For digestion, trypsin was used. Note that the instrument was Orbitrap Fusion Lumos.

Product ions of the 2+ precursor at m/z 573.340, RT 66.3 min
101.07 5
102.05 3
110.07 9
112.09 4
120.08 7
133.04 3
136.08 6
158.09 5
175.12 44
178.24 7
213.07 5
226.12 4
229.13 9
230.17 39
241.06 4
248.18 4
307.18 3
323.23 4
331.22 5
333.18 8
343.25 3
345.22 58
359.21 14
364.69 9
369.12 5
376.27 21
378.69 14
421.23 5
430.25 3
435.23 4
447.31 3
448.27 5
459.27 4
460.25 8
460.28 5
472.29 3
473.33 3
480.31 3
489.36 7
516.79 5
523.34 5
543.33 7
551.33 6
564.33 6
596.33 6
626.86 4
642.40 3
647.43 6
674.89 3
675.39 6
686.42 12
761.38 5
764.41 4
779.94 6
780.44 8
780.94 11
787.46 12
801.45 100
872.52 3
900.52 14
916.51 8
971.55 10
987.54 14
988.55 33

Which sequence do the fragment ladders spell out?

The precursor's neutral mass is 1144.665 Da, given m/z 573.340 and charge 2+.

With water plus a proton (19.018) as the starting point, the y ladder from the C-terminus reads:
y1 175.12: +156.10 = R
y3 345.22: +170.10 = a mass that would fit A + V, or G + L/I
y? 787.46: +442.24 = a gap, not read here
Intact peptide (MH+) less the final y ion: 358.21 = E with the terminal +229.16

b series from the N-terminal end, starting value H+ (1.007):
b1 359.21: +358.20 = E with the terminal +229.16
b2 460.25: +101.04 = T
b4 686.42: +226.17 = a gap consistent with L/I + L/I
b5 801.45: +115.03 = D
b6 900.52: +99.07 = V
b7 971.55: +71.03 = A
Delta (MH+ - H2O - last b): 156.11 = R

These steps get as far as (tmt)-ET<gap 226.17>DVAR, leaving the gaps open.

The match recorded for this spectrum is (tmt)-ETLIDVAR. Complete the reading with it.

226.17: LI, 226.168 by calculation
The peptide's calculated mass is 1144.665 Da.

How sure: 0.99
Explained peaks: y1 at 175.12 | y3 at 345.22 | y7 at 787.46 | b1 at 359.21 | b2 at 460.25 | b4 at 686.42 | b5 at 801.45 | b6 at 900.52 | b7 at 971.55 | y1-17 at 158.09 | y2-17 at 229.13 | a1 at 331.22 | a6 at 872.52 | p-18^2 at 564.33 | E immonium at 102.05 | R-17 immonium at 112.09 | whole tag at 230.17